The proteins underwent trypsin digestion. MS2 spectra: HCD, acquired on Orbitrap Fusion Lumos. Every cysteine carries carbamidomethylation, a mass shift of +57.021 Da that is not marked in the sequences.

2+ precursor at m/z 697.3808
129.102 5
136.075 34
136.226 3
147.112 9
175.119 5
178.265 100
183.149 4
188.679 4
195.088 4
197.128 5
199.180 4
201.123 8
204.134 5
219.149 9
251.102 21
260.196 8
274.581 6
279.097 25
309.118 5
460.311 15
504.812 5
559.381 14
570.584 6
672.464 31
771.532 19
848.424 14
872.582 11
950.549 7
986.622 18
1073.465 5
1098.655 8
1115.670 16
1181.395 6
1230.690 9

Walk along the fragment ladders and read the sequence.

The precursor ion at m/z 697.3808 carries charge 2+, so its neutral mass is 1392.747 Da.

Reading from the C-terminal end, the y series starts at water plus a proton (19.018):
y1 147.112: +128.094 = K
y2 260.196: +113.084 = L/I
y4 460.311: +200.115 = possibly L/I + S, or T + V
y5 559.381: +99.070 = V
y6 672.464: +113.083 = L/I
y7 771.532: +99.068 = V
y8 872.582: +101.050 = T
y9 986.622: +114.040 = N
y10 1115.670: +129.048 = E
y11 1230.690: +115.020 = D
How far from the last y ion to MH+? 163.06 = Y

These singly charged ions give only part of the sequence: YDENTVLV{200.115}LK. L stands for leucine or isoleucine, which have the same mass.

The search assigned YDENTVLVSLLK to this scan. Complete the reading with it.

SL weighs 200.116, for the gap of 200.115.
The whole peptide comes to 1392.750 Da, against 1392.747 measured.

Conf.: 0.99
Peak identities:
129.102,y1-H2O
136.075,immonium Y
147.112,y1
201.123,internal TV
251.102,a2
260.196,y2
279.097,b2
460.311,y4
559.381,y5
672.464,y6
771.532,y7
872.582,y8
986.622,y9
1115.670,y10
1230.690,y11